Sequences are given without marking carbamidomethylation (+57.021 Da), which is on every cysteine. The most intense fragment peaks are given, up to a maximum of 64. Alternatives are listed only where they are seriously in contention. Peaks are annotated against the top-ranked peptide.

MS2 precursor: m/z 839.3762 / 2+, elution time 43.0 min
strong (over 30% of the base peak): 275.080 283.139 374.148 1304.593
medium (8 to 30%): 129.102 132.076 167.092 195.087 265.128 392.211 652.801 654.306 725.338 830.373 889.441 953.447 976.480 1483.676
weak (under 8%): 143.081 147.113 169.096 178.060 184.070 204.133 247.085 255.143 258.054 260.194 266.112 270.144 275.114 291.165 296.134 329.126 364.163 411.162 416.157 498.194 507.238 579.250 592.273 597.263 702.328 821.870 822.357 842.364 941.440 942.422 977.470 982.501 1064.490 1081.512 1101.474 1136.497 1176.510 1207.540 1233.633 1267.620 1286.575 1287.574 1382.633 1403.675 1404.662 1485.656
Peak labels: y1 +K 147.113; y2 +G 204.133; y3 +C 364.163; y5 +EV 592.273; y8 +PSL 889.441; y9 +S 976.480; y10 +C 1136.497; y11 +A 1207.540; y12 +P 1304.593; y12²⁺ 652.801; y13 +V 1403.675; y13²⁺ 702.328; b2 +NC 275.080; b3 +V 374.148; y1-H2O 129.102; y12-H2O 1286.575; y12-NH3 1287.574; b2-NH3 258.054; a2 247.085; parent-H2O²⁺ 830.373; internal PA 169.096; internal PAC 329.126; internal PACS 416.157
Suggested sequence: NCVPACSPSLEVCGK
Probability: 99%
Modified residues: only the fixed ones; Formula: C67H112N20O24S3; Calculated monoisotopic mass: 1676.7320 Da; Error: +3.5 ppm; Intensity explained: 58%; Bond coverage: 10 of 14; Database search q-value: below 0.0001; From protein: Dumpy (A0A7M7QVF9); Protein's organism: Nasonia vitripennis; Measured neutral mass: 1676.738 Da; Residues the ladder does not order: N1-C2, P8-L10, E11-V12

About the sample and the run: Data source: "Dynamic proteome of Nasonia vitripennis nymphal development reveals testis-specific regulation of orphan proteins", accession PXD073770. The biological material was derived from Nasonia vitripennis. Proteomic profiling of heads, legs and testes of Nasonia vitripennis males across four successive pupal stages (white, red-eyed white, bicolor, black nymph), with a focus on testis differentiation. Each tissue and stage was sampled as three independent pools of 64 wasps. Tissues crushed in liquid nitrogen, lysed in PBS with 0.1% SDS and protease inhibitors; 15 µg short-run SDS-PAGE, single band in-gel reduced, alkylated, trypsin-digested; label-free nanoLC-MS/MS on Q Exactive HF. The proteins had been digested by trypsin. The instrument was Q Exactive HF.